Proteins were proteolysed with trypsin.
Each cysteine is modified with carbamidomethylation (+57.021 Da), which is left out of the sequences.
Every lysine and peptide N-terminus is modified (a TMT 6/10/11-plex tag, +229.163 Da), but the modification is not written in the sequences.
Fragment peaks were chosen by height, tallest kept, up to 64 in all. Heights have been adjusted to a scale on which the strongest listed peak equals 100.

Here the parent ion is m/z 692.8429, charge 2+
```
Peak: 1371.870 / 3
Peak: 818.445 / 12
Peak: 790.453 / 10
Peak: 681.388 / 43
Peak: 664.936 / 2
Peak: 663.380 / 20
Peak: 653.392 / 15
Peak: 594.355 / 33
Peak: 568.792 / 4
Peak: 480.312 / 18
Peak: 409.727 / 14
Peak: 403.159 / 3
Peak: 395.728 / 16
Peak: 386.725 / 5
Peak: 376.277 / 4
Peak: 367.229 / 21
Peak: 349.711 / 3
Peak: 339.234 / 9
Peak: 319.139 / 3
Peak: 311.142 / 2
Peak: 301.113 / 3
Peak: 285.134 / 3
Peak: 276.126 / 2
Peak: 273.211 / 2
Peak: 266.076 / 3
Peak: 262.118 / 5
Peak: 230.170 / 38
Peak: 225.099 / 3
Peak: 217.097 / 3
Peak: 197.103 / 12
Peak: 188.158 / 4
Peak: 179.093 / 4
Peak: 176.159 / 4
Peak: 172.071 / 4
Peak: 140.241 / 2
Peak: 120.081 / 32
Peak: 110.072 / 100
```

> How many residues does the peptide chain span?
10 residues long.

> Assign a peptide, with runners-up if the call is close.
HLNSHFNGET
Confidence: fairly confident

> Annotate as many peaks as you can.
367.229 b1, 480.312 b2, 594.355 b3, 681.388 b4, 818.445 b5, 409.727 b5^2, 568.792 b8^2, 663.380 b4-H2O, 339.234 a1, 653.392 a4, 790.453 a5, 172.071 internal NG, 197.103 internal SH-CO, 225.099 internal SH, 262.118 internal FN, 285.134 internal HF, 301.113 internal NGE, 319.139 internal FNG, 110.072 imm(H), 120.081 imm(F), 230.170 intact tag

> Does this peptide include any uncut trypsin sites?
Zero.

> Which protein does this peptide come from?
TRAF family member-associated NF-kappa-B activator (TANK, Q92844), residues 416 to 425.